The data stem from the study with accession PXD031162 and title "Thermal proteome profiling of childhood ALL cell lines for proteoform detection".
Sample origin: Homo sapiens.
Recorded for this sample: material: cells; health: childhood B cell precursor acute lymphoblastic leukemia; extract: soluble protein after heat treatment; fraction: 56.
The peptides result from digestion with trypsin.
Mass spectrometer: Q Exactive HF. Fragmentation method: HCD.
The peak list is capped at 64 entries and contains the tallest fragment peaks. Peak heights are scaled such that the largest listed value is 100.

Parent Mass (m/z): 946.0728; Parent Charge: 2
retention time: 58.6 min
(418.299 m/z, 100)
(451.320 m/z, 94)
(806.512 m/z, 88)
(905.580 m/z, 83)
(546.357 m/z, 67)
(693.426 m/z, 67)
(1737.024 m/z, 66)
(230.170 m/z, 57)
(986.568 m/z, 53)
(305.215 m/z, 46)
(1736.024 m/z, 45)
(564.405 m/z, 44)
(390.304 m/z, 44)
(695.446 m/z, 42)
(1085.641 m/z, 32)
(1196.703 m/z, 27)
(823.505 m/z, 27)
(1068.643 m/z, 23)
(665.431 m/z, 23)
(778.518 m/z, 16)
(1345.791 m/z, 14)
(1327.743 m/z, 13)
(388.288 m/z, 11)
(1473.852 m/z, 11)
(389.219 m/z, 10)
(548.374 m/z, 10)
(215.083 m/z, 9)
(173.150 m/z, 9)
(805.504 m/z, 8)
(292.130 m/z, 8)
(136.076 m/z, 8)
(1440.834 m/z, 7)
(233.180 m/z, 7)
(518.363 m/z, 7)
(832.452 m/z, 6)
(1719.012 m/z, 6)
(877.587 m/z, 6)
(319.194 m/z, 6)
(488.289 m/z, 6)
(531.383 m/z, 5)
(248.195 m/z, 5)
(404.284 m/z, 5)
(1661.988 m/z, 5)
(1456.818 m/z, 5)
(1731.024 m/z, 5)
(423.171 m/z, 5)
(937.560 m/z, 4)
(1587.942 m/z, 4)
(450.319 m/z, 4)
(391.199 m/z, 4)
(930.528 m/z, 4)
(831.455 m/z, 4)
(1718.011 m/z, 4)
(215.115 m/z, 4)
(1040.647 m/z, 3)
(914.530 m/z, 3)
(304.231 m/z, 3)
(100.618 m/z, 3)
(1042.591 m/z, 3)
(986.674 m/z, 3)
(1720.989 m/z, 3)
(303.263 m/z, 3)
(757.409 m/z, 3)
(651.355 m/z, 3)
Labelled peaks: 451.320 -> y1 +K(+304.21), 564.405 -> y2 +L, 695.446 -> y3 +M, 823.505 -> y4 +Q, 986.568 -> y5 +Y, 1085.641 -> y6 +V, 1345.791 -> y8 +FL, 1473.852 -> y9 +Q, 418.299 -> b1 +(+304.21)-I, 546.357 -> b2 +Q, 693.426 -> b3 +F, 806.512 -> b4 +L, 905.580 -> b5 +V, 1068.643 -> b6 +Y, 1196.703 -> b7 +Q, 1327.743 -> b8 +M, 1440.834 -> b9 +L, 1456.818 -> y9-NH3, 390.304 -> a1, 518.363 -> a2, 665.431 -> a3, 778.518 -> a4, 877.587 -> a5, 1040.647 -> a6, 937.560 -> precursor-NH3^2+, 292.130 -> int YQ, 389.219 -> int QFL, 391.199 -> int VYQ, 423.171 -> int YQM, 488.289 -> int QFLV, 136.076 -> Imm-Y, 305.215 -> whole tag
Call: (+304.21)-IQFLVYQMLK(+304.21)
How sure: almost certain
PTMs: a TMTpro tag on the N-terminus and a TMTpro tag on K10
Monoisotopic mass: 1890.1298 Da
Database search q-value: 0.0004
Protein's organism: Homo sapiens
Measured neutral mass: 1890.131 Da
Order not fixed by the main ion series: none